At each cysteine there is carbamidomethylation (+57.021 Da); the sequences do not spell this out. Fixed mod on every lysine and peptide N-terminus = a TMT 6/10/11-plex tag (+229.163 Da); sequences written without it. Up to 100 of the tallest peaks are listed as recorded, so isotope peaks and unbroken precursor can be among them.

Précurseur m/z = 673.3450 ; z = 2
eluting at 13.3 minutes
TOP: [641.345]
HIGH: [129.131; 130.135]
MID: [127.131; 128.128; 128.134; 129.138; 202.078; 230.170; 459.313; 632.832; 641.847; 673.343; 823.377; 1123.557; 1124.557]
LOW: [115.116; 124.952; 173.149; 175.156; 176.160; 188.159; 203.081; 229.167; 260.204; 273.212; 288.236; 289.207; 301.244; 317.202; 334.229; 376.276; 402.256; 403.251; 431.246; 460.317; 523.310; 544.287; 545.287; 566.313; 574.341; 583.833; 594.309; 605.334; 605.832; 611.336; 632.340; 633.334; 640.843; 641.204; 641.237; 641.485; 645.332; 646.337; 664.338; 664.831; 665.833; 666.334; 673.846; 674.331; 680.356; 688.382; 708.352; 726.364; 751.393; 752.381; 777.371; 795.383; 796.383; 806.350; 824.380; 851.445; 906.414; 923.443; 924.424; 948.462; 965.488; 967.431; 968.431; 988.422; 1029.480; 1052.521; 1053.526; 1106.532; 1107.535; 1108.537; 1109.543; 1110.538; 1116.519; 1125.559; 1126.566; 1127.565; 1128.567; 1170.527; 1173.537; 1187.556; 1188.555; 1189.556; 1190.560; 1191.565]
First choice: SNYNDM[Oxidation]K (fairly confident)
PTMs: oxidation on M6 | Calculated monoisotopic mass: 1344.6749 Da | Error: +0.4 ppm | Share of listed intensity explained: 75% | Cleavages seen: 6 of 6 | Observed mass: 1344.675 Da | Stretches of unproven order: none
Fragment ions: 127.131 reporter ion, 128.128 reporter ion, 128.134 reporter ion, 129.131 reporter ion, 129.138 reporter ion, 130.135 reporter ion, 230.170 tag ion, 289.207 a1, 317.202 b1, 376.276 y1, 403.251 a2, 431.246 b2, 459.313 y2-CH4SO, 460.317 y2-CH4SO 13C, 523.310 y2, 566.313 a3, 574.341 y3-CH4SO, 594.309 b3, 641.345 prec-CH4SO 2+, 641.847 prec-CH4SO 2+ 13C, 664.338 prec-H2O 2+, 664.831 prec-NH3 2+, 673.343 prec 2+, 673.846 prec 2+ 13C, 680.356 a4, 688.382 y4-CH4SO, 708.352 b4, 752.381 y4, 795.383 a5, 796.383 a5 13C, 806.350 b5-NH3, 823.377 b5, 824.380 b5 13C, 851.445 y5-CH4SO, 906.414 b6-CH4SO, 965.488 y6-CH4SO, 1029.480 y6

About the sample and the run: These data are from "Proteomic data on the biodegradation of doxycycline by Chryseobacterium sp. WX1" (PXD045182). Species sampled: Chryseobacterium sp. P567. Conditions of this sample: strain: WX1; material: cells; time: 24 h; medium: doxycycline degradation medium. The enzyme used for digestion was trypsin. Spectra were recorded on Orbitrap Exploris 480 using HCD fragmentation.